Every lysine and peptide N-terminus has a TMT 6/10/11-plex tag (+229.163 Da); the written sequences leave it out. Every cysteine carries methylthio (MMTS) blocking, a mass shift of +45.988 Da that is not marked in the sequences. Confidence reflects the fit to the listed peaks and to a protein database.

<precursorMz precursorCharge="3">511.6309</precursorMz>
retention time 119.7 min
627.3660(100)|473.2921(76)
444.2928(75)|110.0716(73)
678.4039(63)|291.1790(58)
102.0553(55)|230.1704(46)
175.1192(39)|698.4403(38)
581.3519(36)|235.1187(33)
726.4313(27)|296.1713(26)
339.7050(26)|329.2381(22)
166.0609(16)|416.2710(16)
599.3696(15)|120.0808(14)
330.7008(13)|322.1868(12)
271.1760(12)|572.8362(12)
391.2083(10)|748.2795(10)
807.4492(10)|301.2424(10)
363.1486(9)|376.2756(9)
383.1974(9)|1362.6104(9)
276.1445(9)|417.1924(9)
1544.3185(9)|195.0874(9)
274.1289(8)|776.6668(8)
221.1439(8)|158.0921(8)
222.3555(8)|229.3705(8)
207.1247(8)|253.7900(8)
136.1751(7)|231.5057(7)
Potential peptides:
1. VSGPGVEPHGVLR (prob. 0.99)
Chemical formula: C65[13C]4H114N19[15N]O19
Monoisotopic mass: 1531.8674 Da
Precursor error: +2.3 ppm
Explained intensity: 79%
Protein match: Filamin C (FLNC, A0A5F9DNN5)
Protein positions: 1158-1170
Protein's organism: Oryctolagus cuniculus
Residues whose order the peaks leave open: P4-G5, G10-L12
Fragment matches: 175.1192 is y1; 444.2928 is y4; 581.3519 is y5; 291.1790 is y5(2+); 678.4039 is y6; 339.7050 is y6(2+); 807.4492 is y7; 329.2381 is b1; 416.2710 is b2; 473.2921 is b3; 627.3660 is b5; 726.4313 is b6; 158.0921 is y1-NH3; 271.1760 is y2-NH3; 301.2424 is a1; 599.3696 is a5; 698.4403 is a6; 195.0874 is HG internal; 207.1247 is PH-CO internal; 235.1187 is PH internal; 391.2083 is PHGV internal; 102.0553 is imm. E; 110.0716 is imm. H; 230.1704 is tag ion

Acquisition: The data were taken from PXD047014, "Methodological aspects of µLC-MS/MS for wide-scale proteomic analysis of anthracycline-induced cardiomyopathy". Sample species: Oryctolagus cuniculus. The sample: strain: New Zealand White; material: left ventricular myocardium; tmt channels: daunorubicin-treated and saline control, 3 animals each. Proteolysis was carried out with trypsin. The instrument was Q Exactive, and the fragmentation method was HCD.